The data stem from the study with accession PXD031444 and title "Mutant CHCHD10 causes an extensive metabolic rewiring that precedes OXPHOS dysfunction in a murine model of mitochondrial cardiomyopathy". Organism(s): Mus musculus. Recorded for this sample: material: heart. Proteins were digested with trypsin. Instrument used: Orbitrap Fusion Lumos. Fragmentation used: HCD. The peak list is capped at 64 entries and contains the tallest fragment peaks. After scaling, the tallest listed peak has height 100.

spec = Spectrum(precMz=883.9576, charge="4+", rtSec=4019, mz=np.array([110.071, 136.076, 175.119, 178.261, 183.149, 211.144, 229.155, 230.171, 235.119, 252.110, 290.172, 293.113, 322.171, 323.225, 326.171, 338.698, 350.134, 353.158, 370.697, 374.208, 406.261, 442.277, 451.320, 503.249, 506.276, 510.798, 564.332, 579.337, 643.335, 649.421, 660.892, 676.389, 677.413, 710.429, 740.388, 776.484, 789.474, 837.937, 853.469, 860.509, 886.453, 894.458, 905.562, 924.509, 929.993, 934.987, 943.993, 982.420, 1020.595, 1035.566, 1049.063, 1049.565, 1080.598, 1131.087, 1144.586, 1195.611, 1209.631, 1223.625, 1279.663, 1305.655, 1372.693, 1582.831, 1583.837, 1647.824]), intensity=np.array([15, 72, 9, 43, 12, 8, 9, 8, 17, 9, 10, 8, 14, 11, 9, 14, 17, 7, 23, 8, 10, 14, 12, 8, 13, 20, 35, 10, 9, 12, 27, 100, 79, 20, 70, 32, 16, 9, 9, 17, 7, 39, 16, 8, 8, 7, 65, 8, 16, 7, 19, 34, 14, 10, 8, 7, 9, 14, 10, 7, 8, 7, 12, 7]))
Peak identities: -
Peptide call: unidentified
Measured neutral mass: 3531.801 Da